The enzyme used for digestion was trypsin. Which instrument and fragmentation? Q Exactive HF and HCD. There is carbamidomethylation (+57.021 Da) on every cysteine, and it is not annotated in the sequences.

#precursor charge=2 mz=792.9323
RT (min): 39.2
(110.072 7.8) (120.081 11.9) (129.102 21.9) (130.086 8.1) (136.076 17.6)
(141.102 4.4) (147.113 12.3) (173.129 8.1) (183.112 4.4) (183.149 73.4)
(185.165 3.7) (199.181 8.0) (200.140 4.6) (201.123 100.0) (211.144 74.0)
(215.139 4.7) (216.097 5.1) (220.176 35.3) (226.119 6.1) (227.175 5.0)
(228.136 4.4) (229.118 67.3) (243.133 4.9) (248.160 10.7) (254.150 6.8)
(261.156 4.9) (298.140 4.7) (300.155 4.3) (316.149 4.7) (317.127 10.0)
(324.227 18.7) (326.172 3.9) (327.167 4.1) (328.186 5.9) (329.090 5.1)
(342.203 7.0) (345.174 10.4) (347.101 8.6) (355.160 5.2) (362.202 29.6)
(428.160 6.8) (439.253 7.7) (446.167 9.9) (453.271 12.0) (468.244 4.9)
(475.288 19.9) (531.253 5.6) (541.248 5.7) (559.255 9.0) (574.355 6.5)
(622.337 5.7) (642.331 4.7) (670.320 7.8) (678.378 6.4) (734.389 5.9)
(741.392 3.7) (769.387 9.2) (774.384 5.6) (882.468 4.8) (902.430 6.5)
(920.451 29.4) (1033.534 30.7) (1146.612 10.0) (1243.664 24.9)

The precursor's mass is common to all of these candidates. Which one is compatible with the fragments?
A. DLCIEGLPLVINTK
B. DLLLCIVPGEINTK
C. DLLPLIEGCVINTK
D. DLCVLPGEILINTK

C.

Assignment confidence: fairly high
Ion assignments:
129.10: y(1)-H2O+
130.09: y(1)-NH3+
147.11: y(1)+
183.15: internal-LP-CO
199.18: internal-LL-CO
200.14: internal-IN-CO
201.12: a(2)+
211.14: internal-LP
215.14: internal-IE-CO
216.10: internal-NT
227.18: internal-LL
228.14: internal-IN
229.12: b(2)+
243.13: internal-IE
248.16: y(2)+
300.16: internal-IEG
317.13: internal-GCV
324.23: internal-LLP
329.09: internal-EGC-H2O
342.20: b(3)+
345.17: y(3)-NH3+
347.10: internal-EGC
362.20: y(3)+
439.25: b(4)+
446.17: internal-EGCV
453.27: internal-PLIE
475.29: y(4)+
574.36: y(5)+
622.34: y(11)++
670.32: internal-PLIEGC
734.39: y(6)+
774.38: y(7)-NH3+
902.43: y(8)-H2O+
920.45: y(8)+
1033.53: y(9)+
1146.61: y(10)+
1243.66: y(11)+